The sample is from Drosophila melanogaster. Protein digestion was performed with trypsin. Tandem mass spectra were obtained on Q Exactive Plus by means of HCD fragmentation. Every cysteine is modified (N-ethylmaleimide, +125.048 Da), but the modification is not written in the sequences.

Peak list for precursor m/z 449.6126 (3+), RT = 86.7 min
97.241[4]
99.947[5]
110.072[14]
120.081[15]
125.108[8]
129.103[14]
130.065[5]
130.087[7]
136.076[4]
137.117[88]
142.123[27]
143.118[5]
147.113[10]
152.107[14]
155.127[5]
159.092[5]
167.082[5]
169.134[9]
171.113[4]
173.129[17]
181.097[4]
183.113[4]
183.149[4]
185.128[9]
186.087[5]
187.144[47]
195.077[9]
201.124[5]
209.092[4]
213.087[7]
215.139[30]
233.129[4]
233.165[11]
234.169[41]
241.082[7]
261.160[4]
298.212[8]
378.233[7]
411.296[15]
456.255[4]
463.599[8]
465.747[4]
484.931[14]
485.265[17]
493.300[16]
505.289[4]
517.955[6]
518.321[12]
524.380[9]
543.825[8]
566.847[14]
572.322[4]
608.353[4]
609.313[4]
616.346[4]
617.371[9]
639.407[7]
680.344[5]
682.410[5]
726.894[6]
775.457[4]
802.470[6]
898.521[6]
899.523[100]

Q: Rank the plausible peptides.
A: LTPK[+8.0142]PYDIILR[+10.0083]
Conf.: 0.99

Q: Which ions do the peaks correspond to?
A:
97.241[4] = unknown
99.947[5] = unknown
110.072[14] = unknown
120.081[15] = unknown
125.108[8] = unknown
129.103[14] = unknown
130.065[5] = unknown
130.087[7] = unknown
136.076[4] = imm(Y)
137.117[88] = unknown
142.123[27] = unknown
143.118[5] = unknown
147.113[10] = unknown
152.107[14] = unknown
155.127[5] = unknown
159.092[5] = unknown
167.082[5] = unknown
169.134[9] = unknown
171.113[4] = unknown
173.129[17] = unknown
181.097[4] = unknown
183.113[4] = unknown
183.149[4] = unknown
185.128[9] = y1
186.087[5] = unknown
187.144[47] = a2
195.077[9] = unknown
201.124[5] = unknown
209.092[4] = unknown
213.087[7] = unknown
215.139[30] = b2
233.129[4] = unknown
233.165[11] = unknown
234.169[41] = unknown
241.082[7] = unknown
261.160[4] = unknown
298.212[8] = y2
378.233[7] = y9^3+
411.296[15] = y3
456.255[4] = unknown
463.599[8] = unknown
465.747[4] = unknown
484.931[14] = unknown
485.265[17] = unknown
493.300[16] = unknown
505.289[4] = unknown
517.955[6] = unknown
518.321[12] = y8^2+
524.380[9] = y4
543.825[8] = unknown
566.847[14] = y9^2+
572.322[4] = unknown
608.353[4] = unknown
609.313[4] = internal PK[+8.0142]PYD
616.346[4] = unknown
617.371[9] = y10^2+
639.407[7] = y5
680.344[5] = unknown
682.410[5] = unknown
726.894[6] = unknown
775.457[4] = unknown
802.470[6] = y6
898.521[6] = unknown
899.523[100] = y7